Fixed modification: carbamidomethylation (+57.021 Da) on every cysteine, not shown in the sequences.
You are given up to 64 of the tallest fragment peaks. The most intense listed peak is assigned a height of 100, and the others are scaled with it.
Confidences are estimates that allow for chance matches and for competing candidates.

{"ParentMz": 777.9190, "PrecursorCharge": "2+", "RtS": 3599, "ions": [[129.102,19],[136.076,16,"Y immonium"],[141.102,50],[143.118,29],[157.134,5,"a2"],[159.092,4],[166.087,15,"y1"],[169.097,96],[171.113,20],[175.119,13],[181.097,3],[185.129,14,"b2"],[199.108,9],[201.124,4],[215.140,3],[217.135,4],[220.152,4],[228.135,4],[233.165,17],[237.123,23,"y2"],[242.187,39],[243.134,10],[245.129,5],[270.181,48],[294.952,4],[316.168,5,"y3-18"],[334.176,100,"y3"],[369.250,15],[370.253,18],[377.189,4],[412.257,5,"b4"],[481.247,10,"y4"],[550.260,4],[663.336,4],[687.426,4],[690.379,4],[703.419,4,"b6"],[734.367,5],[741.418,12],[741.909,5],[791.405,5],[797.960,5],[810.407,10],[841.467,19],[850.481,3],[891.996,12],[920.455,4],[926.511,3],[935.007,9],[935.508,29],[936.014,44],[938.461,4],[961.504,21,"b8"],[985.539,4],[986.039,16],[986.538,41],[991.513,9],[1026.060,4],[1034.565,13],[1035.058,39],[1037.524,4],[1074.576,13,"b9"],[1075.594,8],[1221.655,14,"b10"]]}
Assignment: LAVQKYEELFPAF
Confidence: near certain, 99%
PTMs: none
Formula: C76H111N15O20
Matched intensity: 25%
Bond coverage: 8 of 12
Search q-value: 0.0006
From protein: Alpha-soluble NSF attachment protein (NAPA, P54920)
Neutral mass: 1553.823 Da
Order not fixed by the main ion series: L1-A2, V3-Q4, K5-Y6

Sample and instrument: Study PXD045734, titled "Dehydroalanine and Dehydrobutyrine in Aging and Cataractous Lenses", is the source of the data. organism=Homo sapiens. Experimental condition: material: lens fiber cells; extract: urea-insoluble fraction; lens region: cortex. The digest was prepared with trypsin. Spectra were recorded on Q Exactive using HCD fragmentation.